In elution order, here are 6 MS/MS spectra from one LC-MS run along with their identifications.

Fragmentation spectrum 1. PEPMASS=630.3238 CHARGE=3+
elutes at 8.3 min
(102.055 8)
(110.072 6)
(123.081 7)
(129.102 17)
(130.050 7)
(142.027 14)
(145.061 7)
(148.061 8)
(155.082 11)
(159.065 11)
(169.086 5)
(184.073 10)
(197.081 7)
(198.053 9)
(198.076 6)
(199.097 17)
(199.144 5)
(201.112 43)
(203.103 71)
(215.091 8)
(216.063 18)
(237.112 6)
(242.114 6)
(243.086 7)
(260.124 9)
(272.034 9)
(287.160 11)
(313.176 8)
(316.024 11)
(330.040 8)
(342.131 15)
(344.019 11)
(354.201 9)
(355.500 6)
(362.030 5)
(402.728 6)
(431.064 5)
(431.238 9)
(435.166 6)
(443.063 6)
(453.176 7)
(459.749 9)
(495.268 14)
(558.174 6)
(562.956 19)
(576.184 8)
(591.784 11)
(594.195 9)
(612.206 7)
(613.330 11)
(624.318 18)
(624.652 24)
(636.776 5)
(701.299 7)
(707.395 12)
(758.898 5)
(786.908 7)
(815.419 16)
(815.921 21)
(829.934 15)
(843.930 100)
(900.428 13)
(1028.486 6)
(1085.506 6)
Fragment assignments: 203.103 = y2; 260.124 = y3; 900.428 = y12; 1028.486 = y14; 1085.506 = y15; 591.784 = y16^2; 707.395 = b8; 354.201 = b8^2; 402.728 = b9^2; 431.238 = b10^2; 459.749 = b11^2; 495.268 = b12^2; 786.908 = b20^2; 815.419 = b21^2; 843.930 = b22^2; 242.114 = y3-18; 624.318 = precursor-18^3; 624.652 = precursor-17^3; 155.082 = int GP; 815.921 = b21^2 M+1
First choice: RKGPGPGGPGGAGGARGGAGGGPS - very likely

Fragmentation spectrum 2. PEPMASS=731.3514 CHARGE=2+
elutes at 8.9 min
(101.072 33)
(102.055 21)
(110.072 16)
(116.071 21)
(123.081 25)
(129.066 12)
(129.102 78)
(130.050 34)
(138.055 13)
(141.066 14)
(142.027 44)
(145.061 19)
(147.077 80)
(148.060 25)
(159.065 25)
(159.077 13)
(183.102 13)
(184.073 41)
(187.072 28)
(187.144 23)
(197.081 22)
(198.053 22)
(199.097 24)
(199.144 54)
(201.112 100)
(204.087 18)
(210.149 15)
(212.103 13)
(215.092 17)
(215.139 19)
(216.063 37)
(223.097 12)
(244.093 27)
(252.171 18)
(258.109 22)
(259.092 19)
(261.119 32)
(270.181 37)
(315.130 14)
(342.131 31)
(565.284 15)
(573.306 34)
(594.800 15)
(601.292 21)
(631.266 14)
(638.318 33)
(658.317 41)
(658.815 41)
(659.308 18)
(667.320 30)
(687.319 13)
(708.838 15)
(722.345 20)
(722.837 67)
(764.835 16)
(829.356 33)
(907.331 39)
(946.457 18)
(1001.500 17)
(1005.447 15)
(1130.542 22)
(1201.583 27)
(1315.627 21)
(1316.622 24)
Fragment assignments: 147.077 = y1; 261.119 = y2; 946.457 = y8; 594.800 = y10^2; 638.318 = y11^2; 187.072 = b2; 1001.500 = b9; 1130.542 = b10; 1201.583 = b11; 601.292 = b11^2; 1315.627 = b12; 658.317 = b12^2; 129.066 = y1-18; 130.050 = y1-17; 244.093 = y2-17; 315.130 = y3-17; 687.319 = y12-17^2; 159.077 = a2; 722.345 = precursor-18^2; 722.837 = precursor-17^2; 101.072 = imm. Q; 102.055 = imm. E; 658.815 = b12^2 M+1; 1316.622 = b12 M+1
First choice: ADSNKTRIDEANQ - near certain

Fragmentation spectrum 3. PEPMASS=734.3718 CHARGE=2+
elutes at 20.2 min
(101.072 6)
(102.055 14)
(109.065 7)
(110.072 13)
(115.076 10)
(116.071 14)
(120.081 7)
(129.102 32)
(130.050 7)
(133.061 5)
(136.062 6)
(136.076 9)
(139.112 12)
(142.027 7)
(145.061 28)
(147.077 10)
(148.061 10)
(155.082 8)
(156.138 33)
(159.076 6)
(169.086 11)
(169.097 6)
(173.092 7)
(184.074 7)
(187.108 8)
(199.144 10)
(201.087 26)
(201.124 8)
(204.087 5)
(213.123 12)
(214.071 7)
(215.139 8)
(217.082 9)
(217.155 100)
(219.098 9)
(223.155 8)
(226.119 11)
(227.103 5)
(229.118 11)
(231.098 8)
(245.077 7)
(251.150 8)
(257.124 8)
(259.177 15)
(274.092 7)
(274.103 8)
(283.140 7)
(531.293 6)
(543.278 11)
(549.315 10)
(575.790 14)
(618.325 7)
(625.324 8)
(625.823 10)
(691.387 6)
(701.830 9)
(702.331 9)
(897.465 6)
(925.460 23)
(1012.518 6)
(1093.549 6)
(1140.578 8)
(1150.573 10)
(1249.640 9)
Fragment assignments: 219.098 = y2; 543.278 = y6; 1012.518 = y12; 1140.578 = y14; 257.124 = b4; 925.460 = b13; 1093.549 = b15; 1150.573 = b16; 575.790 = b16^2; 1249.640 = b17; 625.324 = b17^2; 201.087 = y2-18; 101.072 = a2; 897.465 = a13; 226.119 = int GAP; 283.140 = int GGAP; 102.055 = imm. E; 625.823 = b17^2 M+1
First choice: AGAGAGAGARGGAPAGVEA - very likely

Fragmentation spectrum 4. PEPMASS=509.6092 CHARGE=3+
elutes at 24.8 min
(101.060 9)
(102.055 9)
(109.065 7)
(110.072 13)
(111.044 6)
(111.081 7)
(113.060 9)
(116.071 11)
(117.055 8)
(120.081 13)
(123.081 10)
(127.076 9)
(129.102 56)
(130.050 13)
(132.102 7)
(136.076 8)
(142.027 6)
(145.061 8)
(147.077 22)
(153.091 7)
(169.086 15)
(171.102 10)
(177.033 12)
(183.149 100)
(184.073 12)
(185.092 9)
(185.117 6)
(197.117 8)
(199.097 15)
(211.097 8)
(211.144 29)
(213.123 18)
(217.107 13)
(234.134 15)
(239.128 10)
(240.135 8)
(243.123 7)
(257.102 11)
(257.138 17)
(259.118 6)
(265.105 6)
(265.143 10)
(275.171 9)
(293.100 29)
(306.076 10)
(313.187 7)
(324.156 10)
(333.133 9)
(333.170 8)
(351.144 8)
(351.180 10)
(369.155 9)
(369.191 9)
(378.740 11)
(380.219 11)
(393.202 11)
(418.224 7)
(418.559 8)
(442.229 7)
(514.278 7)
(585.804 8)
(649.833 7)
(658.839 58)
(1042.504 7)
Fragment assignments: 147.077 = y1; 275.171 = y2; 658.839 = y11^2; 211.144 = b2; 130.050 = y1-17; 649.833 = y11-18^2; 183.149 = a2; 313.187 = int PSK; 442.229 = int PSKE; 102.055 = imm. E
First choice: PLPSKETIEQEKQ - very likely

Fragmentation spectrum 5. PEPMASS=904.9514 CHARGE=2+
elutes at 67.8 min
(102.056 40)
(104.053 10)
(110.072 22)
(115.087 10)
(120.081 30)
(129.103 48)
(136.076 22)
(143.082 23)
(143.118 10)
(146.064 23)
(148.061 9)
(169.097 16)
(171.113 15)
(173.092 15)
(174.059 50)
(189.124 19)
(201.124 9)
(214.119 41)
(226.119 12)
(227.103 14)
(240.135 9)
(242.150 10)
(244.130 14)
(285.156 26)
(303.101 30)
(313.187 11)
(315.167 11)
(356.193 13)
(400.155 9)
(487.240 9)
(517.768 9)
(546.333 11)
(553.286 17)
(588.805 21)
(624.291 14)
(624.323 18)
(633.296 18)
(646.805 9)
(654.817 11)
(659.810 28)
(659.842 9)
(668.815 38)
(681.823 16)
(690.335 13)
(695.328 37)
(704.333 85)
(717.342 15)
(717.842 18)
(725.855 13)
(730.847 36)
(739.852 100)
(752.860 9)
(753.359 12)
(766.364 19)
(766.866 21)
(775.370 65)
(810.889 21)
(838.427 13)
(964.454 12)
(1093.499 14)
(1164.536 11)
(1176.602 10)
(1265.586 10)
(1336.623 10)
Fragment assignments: 189.124 = y2; 174.059 = b1; 303.101 = b2; 400.155 = b3; 964.454 = b8; 1093.499 = b9; 1265.586 = b11; 633.296 = b11^2; 1336.623 = b12; 668.815 = b12^2; 704.333 = b13^2; 739.852 = b14^2; 775.370 = b15^2; 810.889 = b16^2; 171.113 = y2-18; 242.150 = y3-18; 313.187 = y4-18; 624.291 = b11-18^2; 659.810 = b12-18^2; 695.328 = b13-18^2; 730.847 = b14-18^2; 766.364 = b15-18^2; 146.064 = a1; 115.087 = int AA-28; 143.082 = int AA; 173.092 = int TA; 214.119 = int AAA; 227.103 = int EP; 244.130 = int KD; 285.156 = int AAAA; 315.167 = int KDA; 102.056 = imm. E; 104.053 = imm. M; 110.072 = imm. H; 766.866 = b15-18^2 M+1
First choice: (+42.01)-MEPLHKDAETAAAAAAVA - near certain

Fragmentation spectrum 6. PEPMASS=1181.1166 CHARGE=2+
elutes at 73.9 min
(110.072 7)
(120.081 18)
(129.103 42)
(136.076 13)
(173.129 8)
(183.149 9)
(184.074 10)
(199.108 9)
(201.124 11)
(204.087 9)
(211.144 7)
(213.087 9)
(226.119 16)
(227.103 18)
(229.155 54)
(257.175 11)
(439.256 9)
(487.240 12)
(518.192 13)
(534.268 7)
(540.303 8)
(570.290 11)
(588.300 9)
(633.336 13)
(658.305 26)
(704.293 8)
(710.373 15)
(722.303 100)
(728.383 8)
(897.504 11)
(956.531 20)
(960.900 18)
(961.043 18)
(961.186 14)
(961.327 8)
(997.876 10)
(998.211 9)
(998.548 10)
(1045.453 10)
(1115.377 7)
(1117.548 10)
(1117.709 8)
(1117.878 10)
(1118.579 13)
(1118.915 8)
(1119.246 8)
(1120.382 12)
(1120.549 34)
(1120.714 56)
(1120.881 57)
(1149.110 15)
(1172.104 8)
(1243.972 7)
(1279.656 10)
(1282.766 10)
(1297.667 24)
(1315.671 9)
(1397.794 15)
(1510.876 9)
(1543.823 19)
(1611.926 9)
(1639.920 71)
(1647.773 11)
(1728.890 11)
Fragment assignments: 722.303 = y7; 1728.890 = y16; 534.268 = b5; 633.336 = b6; 1282.766 = b12; 1397.794 = b13; 1510.876 = b14; 1639.920 = b15; 897.504 = b17^2; 658.305 = y7-64; 704.293 = y7-18; 1611.926 = a15; 1149.110 = precursor-64^2; 1172.104 = precursor-18^2; 518.192 = int PGTM(+15.99)D; 136.076 = imm. Y
First choice: AGNKYVPRAILVDLEPGTM(+15.99)DSV - very likely

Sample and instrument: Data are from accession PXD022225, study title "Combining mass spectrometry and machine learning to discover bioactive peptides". The sample material stems from Mus musculus. Peptidome map of seven metabolically active mouse tissues (liver, muscle, ileum, brain, pancreas, epididymal and subcutaneous fat) from four diabetes-research mouse groups: leptin receptor-deficient db/db versus db/+ on C57BL/KS, and C57BL/6J on low-fat versus high-fat diet, with 12 animals per group. The data were used to train a machine learning model that ranks candidate bioactive peptides, some of which were then tested for function. Heat-stabilized tissue extracted with 0.5% acetic acid or 6 M urea, 10 kDa MWCO filtration, C8 StageTips, no reduction/alkylation; nano-LC C18 160 min gradient on Q Exactive/QE HF, top6 HCD DDA. Sample details: material: brain; strain: C57BL/KS; genotype: Lepr db/+; health: lean control; time: age 15 weeks. Was there a digestion step? No, the peptides were measured without protease treatment. Spectra were acquired by HCD fragmentation.